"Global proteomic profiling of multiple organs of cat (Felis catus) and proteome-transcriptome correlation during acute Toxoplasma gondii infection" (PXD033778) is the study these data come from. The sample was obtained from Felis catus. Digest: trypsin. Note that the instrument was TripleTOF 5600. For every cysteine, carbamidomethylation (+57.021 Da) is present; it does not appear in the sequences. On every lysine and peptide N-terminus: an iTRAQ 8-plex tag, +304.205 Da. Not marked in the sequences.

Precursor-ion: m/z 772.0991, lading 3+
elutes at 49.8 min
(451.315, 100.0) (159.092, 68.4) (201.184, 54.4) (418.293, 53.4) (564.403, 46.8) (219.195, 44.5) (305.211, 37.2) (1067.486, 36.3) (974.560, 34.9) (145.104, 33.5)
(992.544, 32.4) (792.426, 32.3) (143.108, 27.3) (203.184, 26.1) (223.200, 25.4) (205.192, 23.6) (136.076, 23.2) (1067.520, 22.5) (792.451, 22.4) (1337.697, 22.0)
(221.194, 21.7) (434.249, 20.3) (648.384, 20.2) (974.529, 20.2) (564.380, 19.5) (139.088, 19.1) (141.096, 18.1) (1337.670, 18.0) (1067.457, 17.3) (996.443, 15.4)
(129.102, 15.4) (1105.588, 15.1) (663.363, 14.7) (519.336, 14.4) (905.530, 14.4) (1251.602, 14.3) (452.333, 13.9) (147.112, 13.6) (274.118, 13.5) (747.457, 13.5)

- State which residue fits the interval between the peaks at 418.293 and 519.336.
  The residue mass of threonine (T) is 101.048, which matches the gap of 101.043.

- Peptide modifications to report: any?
  No modifications to list.

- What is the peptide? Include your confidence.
  1. LTESGLSMVDWNLIK	secure

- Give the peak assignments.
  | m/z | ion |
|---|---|
| 451.32 | y1+ |
| 564.40 | y2+ |
| 418.29 | b1+ |
| 519.34 | b2+ |
| 648.38 | b3+ |
| 792.45 | b5+ |
| 905.53 | b6+ |
| 992.54 | b7+ |
| 1337.70 | b10+ |
| 974.56 | b7-H2O+ |
| 1105.59 | b8-H2O+ |
| 159.09 | imm W |
| 305.21 | intact tag |